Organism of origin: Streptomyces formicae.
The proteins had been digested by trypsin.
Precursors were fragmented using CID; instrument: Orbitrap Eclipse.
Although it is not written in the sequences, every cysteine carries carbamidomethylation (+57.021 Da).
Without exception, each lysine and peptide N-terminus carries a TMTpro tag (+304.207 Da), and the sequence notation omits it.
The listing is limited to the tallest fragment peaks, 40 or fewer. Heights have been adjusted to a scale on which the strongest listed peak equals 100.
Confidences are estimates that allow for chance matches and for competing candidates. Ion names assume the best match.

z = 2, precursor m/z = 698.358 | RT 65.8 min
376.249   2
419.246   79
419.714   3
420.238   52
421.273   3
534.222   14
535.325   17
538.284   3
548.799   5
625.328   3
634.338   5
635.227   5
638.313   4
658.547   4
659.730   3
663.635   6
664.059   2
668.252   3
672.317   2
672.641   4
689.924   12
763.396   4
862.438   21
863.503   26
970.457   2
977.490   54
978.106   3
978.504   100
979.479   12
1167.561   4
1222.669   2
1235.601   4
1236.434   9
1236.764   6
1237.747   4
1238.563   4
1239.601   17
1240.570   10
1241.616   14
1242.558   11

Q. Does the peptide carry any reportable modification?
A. No reportable modification.

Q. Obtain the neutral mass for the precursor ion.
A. 1394.701 Da; that is (m/z − 1.00728) times 2.

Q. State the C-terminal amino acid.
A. R (arginine).

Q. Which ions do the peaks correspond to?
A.
| m/z | ion |
|---|---|
| 419.246 | y3 |
| 376.249 | b1 |
| 634.338 | b3 |
| 862.438 | b5 |
| 977.490 | b6 |

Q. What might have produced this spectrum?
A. AEELDDPFR
Conf.: 99%
Other contenders: none

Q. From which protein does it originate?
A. Transcriptional regulator, PadR family (KY5_0543, A0A291Q1E0), residues 154 to 162.

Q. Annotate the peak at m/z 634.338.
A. mz=634.338; ion=b3; description=the first 3 residues (AEE), charge 1+

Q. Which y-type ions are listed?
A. y3.

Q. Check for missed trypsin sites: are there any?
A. None were missed.